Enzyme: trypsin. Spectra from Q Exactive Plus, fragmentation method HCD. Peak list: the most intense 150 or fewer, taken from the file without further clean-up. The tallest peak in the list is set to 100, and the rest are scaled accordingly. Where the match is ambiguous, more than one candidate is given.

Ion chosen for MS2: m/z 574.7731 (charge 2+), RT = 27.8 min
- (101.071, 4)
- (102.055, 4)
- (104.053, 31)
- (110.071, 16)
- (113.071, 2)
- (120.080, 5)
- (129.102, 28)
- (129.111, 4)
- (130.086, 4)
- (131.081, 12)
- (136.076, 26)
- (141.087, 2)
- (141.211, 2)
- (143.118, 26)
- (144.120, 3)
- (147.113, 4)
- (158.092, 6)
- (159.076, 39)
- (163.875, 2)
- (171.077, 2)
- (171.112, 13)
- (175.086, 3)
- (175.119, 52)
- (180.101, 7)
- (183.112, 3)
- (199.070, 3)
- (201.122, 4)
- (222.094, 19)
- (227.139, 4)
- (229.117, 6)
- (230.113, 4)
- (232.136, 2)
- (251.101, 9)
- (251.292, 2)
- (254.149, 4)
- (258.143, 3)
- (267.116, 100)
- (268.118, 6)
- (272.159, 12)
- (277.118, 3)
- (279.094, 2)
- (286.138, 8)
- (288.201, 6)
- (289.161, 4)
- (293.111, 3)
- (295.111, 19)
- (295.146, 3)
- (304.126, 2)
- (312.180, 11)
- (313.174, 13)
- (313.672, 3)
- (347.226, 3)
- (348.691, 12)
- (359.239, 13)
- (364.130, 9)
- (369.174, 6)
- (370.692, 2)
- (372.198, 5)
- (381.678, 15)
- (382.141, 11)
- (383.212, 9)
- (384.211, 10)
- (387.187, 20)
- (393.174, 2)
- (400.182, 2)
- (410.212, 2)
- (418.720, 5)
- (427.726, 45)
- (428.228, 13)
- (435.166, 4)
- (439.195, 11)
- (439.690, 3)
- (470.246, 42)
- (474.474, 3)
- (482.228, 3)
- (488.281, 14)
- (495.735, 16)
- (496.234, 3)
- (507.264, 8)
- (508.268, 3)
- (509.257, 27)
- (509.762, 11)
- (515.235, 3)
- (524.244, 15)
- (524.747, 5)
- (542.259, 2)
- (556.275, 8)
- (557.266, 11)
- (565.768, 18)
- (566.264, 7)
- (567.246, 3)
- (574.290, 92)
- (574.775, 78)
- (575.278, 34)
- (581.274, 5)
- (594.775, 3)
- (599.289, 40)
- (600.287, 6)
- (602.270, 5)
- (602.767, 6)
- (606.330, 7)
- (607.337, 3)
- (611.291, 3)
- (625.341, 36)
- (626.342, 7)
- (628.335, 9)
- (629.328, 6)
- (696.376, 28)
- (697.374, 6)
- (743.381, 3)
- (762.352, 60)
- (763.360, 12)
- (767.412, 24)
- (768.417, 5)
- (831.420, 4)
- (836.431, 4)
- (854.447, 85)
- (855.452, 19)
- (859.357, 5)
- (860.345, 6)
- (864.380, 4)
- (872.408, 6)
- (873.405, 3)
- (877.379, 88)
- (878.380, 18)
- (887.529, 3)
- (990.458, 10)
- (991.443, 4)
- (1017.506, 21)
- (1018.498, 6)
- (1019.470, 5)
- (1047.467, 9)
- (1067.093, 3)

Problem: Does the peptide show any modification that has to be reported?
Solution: No.

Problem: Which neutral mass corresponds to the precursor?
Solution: With 1.00728 as the proton mass, (m/z − 1.00728) × 2 = 1147.532 Da.

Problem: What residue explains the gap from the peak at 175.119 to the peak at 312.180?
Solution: Here the gap is 137.061, a match for histidine (H) with its residue mass of 137.059.

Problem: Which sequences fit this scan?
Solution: TGLDYESAHR [0.99]

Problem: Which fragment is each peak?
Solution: 175.119: y1, 312.180: y2, 383.212: y3, 470.246: y4, 599.289: y5, 762.352: y6, 381.678: y6^2, 877.379: y7, 439.195: y7^2, 990.458: y8, 495.735: y8^2, 524.244: y9^2, 159.076: b2, 272.159: b3, 387.187: b4, 158.092: y1-NH3, 581.274: y5-H2O, 859.357: y7-H2O, 860.345: y7-NH3, 515.235: y9-H2O^2, 254.149: b3-H2O, 369.174: b4-H2O, 131.081: a2, 565.768: parent-H2O^2, 143.118: internal-GL-CO, 171.112: internal-GL, 201.122: internal-LD-CO, 229.117: internal-LD, 286.138: internal-GLD, 293.111: internal-YE, 102.055: imm E, 110.071: imm H, 136.076: imm Y, 144.120: internal-GL-CO isotope, 496.234: y8^2 isotope, 524.747: y9^2 isotope, 600.287: y5 isotope, 763.360: y6 isotope, 878.380: y7 isotope

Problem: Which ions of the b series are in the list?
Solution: b2, b3 and b4.

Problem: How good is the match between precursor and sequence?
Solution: Using the theoretical m/z of 574.7702, one obtains an error of +5.1 ppm.

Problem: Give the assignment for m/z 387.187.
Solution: m/z 387.187 is due to b4, that is, the first 4 residues (TGLD), charge 1+.